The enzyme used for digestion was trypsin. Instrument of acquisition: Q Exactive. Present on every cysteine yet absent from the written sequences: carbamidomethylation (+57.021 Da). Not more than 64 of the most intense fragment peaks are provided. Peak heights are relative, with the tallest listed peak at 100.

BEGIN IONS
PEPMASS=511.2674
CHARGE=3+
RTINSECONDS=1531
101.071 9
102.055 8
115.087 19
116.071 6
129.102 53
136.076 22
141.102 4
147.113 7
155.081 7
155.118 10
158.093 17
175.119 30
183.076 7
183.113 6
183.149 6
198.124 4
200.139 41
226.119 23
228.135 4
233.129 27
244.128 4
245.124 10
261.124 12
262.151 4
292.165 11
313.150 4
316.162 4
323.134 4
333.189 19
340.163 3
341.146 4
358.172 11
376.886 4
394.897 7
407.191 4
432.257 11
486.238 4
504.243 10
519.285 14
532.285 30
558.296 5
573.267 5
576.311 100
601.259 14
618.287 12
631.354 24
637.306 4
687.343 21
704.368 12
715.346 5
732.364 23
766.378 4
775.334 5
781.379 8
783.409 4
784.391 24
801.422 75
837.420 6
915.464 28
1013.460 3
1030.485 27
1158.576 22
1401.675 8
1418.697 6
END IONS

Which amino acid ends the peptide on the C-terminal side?
Residue: arginine (R).

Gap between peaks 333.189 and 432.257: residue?
gap=99.068; residue=valine (V); residue mass=99.068

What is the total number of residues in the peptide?
14 residues long.

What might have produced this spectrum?
IPYKDNPQGSVASR - 0.99

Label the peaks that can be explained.
immonium Q 101.071
immonium Y 136.076
y1-NH3 158.093
y1 175.119
a2 183.149
int PQ-CO 198.124
int PQ 226.119
int PY-CO 233.129
int KD 244.128
y2-NH3 245.124
int PY 261.124
y2 262.151
int YK 292.165
y3-NH3 316.162
y3 333.189
int NPQ 340.163
int KDN 358.172
int YKD 407.191
y4 432.257
int PYKD 504.243
y5 519.285
y6-H2O 558.296
y6 576.311
int PYKDN 618.287
y7-NH3 687.343
y7 704.368
int PYKDNP 715.346
y8-H2O 783.409
y8-NH3 784.391
y8 801.422
y9 915.464
y10-NH3 1013.460
y10 1030.485
y11 1158.576
y13-NH3 1401.675
y13 1418.697

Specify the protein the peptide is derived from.
Putative 5'-nucleotidase (TPHV1_50079, A0A0B7GVV9, Treponema phagedenis), residues 401 to 414 (shared; other genes: 1).

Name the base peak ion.
The annotation at m/z 576.311 is y6, which stands for the last 6 residues (GSVASR), charge 1+.